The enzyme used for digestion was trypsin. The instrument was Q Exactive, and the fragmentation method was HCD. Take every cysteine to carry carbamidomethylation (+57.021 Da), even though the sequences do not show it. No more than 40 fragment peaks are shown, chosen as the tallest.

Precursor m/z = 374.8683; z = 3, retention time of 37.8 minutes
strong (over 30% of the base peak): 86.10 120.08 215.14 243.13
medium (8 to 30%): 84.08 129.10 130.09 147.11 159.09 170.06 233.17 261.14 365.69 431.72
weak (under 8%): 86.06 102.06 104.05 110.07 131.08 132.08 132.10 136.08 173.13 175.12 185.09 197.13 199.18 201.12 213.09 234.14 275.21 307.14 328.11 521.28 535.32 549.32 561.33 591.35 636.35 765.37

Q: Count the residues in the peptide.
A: Residue count: 9.

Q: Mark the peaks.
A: 84.08 [immonium K-17]; 86.10 [immonium L/I]; 120.08 [immonium F]; 129.10 [y1-18]; 130.09 [y1-17]; 136.08 [immonium Y]; 147.11 [y1]; 185.09 [internal PD-28]; 213.09 [internal PD]; 233.17 [a2]; 275.21 [y2]; 328.11 [internal PDD]; 431.72 [y7(2+)]; 535.32 [y4]; 765.37 [y6]

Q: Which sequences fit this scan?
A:
* LFPDDPYKK	99%

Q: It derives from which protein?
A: Glutathione S-transferase omega-1 (Gsto1, O09131), residues 102 to 110.

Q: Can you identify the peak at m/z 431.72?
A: m/z 431.72 is assigned as y7(2+), that is, the last 7 residues (PDDPYKK), charge 2+.